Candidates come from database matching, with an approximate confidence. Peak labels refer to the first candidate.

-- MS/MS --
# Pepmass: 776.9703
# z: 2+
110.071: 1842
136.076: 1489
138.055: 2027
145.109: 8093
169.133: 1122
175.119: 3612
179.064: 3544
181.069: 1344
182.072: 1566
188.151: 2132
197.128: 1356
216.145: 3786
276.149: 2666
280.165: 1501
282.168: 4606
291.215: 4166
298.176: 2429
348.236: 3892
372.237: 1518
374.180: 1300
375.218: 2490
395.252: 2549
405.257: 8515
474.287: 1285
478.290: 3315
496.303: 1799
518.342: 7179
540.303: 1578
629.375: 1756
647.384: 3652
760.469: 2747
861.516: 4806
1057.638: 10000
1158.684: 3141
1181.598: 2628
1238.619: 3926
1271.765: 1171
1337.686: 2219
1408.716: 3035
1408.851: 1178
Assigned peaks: y1 = 291.215, y2 = 348.236, y3 = 405.257, y4 = 518.342, y5 = 647.384, y6 = 760.469, y7 = 861.516, y9 = 1057.638, y10 = 1158.684, y11 = 1271.765, b1 = 282.168, b2 = 395.252, b3 = 496.303, y5-H2O = 629.375, b3-H2O = 478.290, PV-CO internal = 169.133, PV internal = 197.128, TPV-H2O internal = 280.165, TPV internal = 298.176, PVTLE internal = 540.303, imm(H) = 110.071, intact tag = 145.109
Ranked matches:
* [iTRAQ4plex]-HLTPVTLELGGK[iTRAQ4plex]: almost certain
Modified residues: an iTRAQ 4-plex tag on the N-terminus and an iTRAQ 4-plex tag on K12
Error: +2.1 ppm
Bond coverage: 10 of 11
Order not fixed by the main ion series: P4-V5

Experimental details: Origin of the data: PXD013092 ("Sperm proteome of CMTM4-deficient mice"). Sampled organism(s): Mus musculus. Experimental condition: material: sperm; itraq mix: Cmtm4 knockout and wild type. Protease for the digest: trypsin. Data acquired on Q Exactive.